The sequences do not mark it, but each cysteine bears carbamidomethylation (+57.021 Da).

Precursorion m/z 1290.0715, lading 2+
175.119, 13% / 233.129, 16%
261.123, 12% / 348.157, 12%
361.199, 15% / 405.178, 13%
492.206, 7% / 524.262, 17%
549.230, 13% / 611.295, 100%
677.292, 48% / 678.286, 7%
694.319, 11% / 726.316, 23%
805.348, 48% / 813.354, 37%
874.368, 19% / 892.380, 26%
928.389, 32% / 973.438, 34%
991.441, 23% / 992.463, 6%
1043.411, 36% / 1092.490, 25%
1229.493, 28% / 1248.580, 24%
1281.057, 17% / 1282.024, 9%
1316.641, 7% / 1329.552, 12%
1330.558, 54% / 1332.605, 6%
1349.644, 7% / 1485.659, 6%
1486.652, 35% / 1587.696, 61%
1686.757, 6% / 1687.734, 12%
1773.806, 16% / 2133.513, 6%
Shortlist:
1) [Acetyl]-YGSGSGQQSVTGVTSVDDSNSYWR, probability 0.90
PTMs: acetylation on the N-terminus
Theoretical neutral mass: 2578.1208 Da
Organism: Homo sapiens
Precursor neutral mass: 2578.128 Da
Order not shown by the fragments: Y1-T11, G12-N20
Labelled peaks: 175.119 y1; 361.199 y2; 524.262 y3; 611.295 y4; 1281.057 parent-H2O++; 1485.659 y13

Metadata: Derived from Homo sapiens. Protease: trypsin. The peptide ions were fragmented by HCD.